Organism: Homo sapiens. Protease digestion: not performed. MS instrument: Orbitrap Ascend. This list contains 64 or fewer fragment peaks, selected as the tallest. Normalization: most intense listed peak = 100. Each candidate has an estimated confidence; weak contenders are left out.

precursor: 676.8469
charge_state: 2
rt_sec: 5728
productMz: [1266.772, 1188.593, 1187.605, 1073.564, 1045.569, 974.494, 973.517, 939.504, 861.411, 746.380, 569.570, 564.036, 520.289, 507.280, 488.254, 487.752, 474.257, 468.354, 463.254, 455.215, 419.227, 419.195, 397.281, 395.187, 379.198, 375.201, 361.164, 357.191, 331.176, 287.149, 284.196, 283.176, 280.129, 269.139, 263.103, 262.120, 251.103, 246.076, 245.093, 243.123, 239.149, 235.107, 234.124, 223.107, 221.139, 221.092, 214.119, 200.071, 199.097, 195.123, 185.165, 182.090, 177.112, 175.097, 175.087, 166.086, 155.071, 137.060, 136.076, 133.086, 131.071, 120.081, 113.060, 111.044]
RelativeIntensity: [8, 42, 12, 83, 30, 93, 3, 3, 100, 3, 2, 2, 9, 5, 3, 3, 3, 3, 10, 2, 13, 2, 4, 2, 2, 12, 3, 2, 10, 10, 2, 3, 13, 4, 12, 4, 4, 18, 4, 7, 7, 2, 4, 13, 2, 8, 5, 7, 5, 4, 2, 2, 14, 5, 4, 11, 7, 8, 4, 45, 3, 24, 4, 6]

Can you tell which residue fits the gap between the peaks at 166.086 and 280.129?
The gap comes to 114.043. The residue that fits is asparagine (N), residue mass 114.043.

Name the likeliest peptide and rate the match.
1. SYIRPEDIVNF - almost certain, 99%

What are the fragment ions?
861.411 = b_7; 974.494 = b_8; 1073.564 = b_9; 1045.569 = a_9; 120.081 = Imm-F; 280.129 = y_2; 223.107 = a_2; 1187.605 = b_10; 263.103 = y_2-NH3; 166.086 = y_1; 520.289 = b_4; 214.119 = int VN; 262.120 = y_2-H2O; 251.103 = b_2; 136.076 = Imm-Y; 746.380 = b_6; 487.752 = b_8++; 455.215 = int PEDI; 379.198 = y_3